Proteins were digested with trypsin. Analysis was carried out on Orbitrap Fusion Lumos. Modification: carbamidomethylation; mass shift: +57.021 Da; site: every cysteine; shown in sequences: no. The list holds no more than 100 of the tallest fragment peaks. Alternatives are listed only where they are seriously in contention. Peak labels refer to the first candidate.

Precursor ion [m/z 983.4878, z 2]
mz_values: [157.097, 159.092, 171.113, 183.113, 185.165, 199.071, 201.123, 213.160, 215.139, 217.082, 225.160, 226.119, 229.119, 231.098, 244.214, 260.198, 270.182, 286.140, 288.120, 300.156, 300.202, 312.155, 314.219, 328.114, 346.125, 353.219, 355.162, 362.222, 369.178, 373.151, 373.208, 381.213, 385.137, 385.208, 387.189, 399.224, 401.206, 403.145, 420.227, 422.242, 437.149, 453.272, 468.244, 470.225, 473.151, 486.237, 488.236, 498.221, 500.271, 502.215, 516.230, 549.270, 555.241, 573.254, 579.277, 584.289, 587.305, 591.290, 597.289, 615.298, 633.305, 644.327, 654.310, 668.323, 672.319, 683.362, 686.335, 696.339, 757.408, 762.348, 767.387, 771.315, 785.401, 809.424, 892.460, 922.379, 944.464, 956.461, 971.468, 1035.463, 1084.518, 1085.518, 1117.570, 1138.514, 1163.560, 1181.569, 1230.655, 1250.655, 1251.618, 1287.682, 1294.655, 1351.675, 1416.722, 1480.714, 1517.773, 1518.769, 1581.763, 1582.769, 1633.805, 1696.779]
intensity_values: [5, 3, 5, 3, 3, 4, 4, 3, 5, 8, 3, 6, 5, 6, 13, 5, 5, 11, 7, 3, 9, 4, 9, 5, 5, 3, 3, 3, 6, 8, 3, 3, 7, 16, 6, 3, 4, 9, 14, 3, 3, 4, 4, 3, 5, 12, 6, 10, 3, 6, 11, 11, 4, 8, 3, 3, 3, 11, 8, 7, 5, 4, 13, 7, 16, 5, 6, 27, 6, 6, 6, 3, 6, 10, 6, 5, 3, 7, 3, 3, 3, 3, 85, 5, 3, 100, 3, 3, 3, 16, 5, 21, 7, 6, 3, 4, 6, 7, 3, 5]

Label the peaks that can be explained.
{"y2": 260.20, "y3": 420.23, "y4": 549.27, "y5": 696.34, "y6": 809.42, "y7": 956.46, "y8": 1084.52, "y9": 1181.57, "y9^2": 591.29, "y10": 1294.66, "y11": 1351.68, "y12": 1480.71, "y13": 1581.76, "y14": 1696.78, "b2": 157.10, "b3": 270.18, "b4": 385.21, "b6": 615.30, "b7": 672.32, "b8": 785.40, "y7-CH4SO": 892.46, "y9-CH4SO": 1117.57, "y9-H2O": 1163.56, "y10-CH4SO": 1230.66, "y11-CH4SO": 1287.68, "y12-CH4SO": 1416.72, "y13-CH4SO": 1517.77, "b5-H2O": 468.24, "b6-H2O": 597.29, "b7-H2O": 654.31, "b8-H2O": 767.39, "a6": 587.31, "a7": 644.33, "a8": 757.41, "int. GI": 171.11, "int. DT-H2O": 199.07, "int. ID-CO": 201.12, "int. DT": 217.08, "int. PQ": 226.12, "int. ID": 229.12, "int. TE": 231.10, "int. GID": 286.14, "int. TEG": 288.12, "int. EGL": 300.16, "int. DTE-H2O": 328.11, "int. DTE": 346.13, "int. PQM[Oxidation]": 373.15, "int. GIDT": 387.19, "int. TEGL": 401.21, "int. DTEG": 403.15, "int. FEC": 437.15, "int. LPQM[Oxidation]": 486.24, "int. PQM[Oxidation]IF": 633.31, "int. PQM[Oxidation]IFE": 762.35, "y8 iso1": 1085.52, "y13-CH4SO iso1": 1518.77, "y13 iso1": 1582.77}

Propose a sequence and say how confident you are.
- VGIDTEGLPQM[Oxidation]IFECIK, 99%

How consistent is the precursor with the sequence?
The calculated value is m/z 983.4866, and the resulting error is +1.2 ppm.